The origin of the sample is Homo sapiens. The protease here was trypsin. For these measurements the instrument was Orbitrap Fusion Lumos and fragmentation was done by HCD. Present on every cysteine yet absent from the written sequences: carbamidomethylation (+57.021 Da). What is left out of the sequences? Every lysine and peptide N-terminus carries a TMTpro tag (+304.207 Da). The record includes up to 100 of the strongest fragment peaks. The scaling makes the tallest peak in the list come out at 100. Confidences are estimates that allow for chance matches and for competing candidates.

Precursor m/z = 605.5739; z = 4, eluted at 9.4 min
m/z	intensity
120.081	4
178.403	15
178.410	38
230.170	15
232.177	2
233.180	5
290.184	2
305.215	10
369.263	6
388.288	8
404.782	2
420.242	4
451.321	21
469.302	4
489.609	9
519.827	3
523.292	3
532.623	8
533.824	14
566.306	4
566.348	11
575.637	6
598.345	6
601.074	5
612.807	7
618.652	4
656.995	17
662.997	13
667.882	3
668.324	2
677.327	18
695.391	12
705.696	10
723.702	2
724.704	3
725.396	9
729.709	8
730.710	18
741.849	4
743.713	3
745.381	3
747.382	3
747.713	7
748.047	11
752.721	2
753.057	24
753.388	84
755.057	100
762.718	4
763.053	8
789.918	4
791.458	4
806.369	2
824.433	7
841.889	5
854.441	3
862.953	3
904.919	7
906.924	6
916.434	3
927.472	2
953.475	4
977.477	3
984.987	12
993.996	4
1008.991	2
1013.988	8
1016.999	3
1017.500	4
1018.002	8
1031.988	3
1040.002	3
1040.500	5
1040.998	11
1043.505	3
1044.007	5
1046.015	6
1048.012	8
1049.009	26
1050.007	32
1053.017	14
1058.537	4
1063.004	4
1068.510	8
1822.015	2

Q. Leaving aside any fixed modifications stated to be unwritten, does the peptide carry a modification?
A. No, nothing to report.

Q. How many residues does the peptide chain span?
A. Residues: 12.

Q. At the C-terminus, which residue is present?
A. Lysine, written K.

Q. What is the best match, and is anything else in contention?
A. {"KAEEERDEEEDK": "firm"}

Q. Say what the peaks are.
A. 305.215: cleaved tag | 369.263: b1++ | 404.782: b2++ | 451.321: y1+ | 469.302: b3++ | 489.609: b7+++ | 532.623: b8+++ | 533.824: b4++ | 566.348: y2+ | 575.637: b9+++ | 598.345: b5++ | 601.074: p-H2O++++ | 612.807: y7++ | 618.652: b10+++ | 656.995: b11+++ | 667.882: b6-NH3++ | 668.324: y8-H2O++ | 677.327: y8++ | 695.391: y3+ | 725.396: b7-NH3++ | 741.849: y9++ | 789.918: b8-NH3++ | 806.369: y10++ | 824.433: y4+ | 841.889: y11++ | 854.441: b9-NH3++ | 862.953: b9++ | 927.472: b10++ | 953.475: y5+ | 984.987: b11++ | 1068.510: y6+

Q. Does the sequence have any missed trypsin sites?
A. The count is 2, after K1 and R6.

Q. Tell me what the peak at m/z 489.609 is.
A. m/z 489.609 = b7+++; the first 7 residues (KAEEERD), charge 3+.

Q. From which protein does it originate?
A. Band 4.1-like protein 3 (EPB41L3, Q9Y2J2), residues 473 to 484.